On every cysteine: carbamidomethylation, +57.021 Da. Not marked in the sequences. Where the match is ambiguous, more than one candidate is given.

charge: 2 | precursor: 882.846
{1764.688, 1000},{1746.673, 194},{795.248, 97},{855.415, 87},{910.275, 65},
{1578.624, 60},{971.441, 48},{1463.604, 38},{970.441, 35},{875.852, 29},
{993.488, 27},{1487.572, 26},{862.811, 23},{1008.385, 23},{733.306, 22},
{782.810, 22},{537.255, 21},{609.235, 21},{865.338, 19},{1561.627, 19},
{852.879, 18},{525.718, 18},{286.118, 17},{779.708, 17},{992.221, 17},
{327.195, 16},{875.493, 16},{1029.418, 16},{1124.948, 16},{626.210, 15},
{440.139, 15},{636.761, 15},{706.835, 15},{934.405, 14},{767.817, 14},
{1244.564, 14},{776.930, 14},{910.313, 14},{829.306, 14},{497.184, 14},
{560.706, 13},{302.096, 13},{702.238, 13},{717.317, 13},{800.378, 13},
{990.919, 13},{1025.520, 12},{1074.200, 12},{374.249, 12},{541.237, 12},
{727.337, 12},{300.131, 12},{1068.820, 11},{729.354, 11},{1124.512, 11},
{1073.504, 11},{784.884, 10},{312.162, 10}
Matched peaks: 302.096 -> b3; 829.306 -> b14-H2O^2; 1463.604 -> y12; 1578.624 -> y13
Call: ADDRQEGGDEWDWDA
Probability correct: 60%

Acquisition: Biological source: Mus musculus. Experimental condition: material: sperm from caudal epididymis; time: 8 weeks old; multiplexed genotypes: Tmem232 knockout and wild type. The peptides result from digestion with trypsin. Instrument = timsTOF Pro. Fragment peaks have been charge-reduced to 1+ wherever their charge could be determined.